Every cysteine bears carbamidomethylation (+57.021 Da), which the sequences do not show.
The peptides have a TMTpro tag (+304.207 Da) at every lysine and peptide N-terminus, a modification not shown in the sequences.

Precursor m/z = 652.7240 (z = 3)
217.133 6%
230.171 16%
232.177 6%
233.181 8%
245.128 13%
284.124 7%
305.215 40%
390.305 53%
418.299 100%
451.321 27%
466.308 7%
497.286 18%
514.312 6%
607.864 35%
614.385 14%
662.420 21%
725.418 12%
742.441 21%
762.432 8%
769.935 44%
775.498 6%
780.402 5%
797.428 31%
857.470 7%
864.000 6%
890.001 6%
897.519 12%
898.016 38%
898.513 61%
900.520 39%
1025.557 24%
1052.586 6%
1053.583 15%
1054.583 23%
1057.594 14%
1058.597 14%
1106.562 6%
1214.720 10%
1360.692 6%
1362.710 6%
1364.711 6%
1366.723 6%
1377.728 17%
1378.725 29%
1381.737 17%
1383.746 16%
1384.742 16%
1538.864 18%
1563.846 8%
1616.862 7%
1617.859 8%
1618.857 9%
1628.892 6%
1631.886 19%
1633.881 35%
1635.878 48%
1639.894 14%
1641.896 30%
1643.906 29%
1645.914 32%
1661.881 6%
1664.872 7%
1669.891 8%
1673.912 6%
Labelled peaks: 451.321 is y1+ +K, 614.385 is y2+ +Y, 742.441 is y3+ +Q, 857.470 is y4+ +D, 1025.557 is y6+ +PA, 1538.864 is y10+, 769.935 is y10++, 418.299 is b1+ +I, 662.420 is b3+ +PF, 775.498 is b4+ +I, 466.308 is b5++ +R, 1214.720 is b8+ +PAD, 607.864 is b8++, 725.418 is y3-NH3+, 390.305 is a1+, 284.124 is PAD internal, 514.312 is PFIR internal, 305.215 is tag ion
Plausible peptides:
  IPFIRPADQYK (prob. 0.99)
Modified residues: only the fixed ones; Monoisotopic mass: 1955.1490 Da; Explained intensity: 38%; Source protein: Unconventional myosin-VI (MYO6, Q9UM54); Species: Homo sapiens; Order taken from the database: P2-F3, P6-A7

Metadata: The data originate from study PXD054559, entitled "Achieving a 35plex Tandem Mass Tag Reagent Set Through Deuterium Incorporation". Taxon: Homo sapiens. Experimental condition: material: cells. The peptides come from proteins digested with trypsin. Fragmentation by HCD.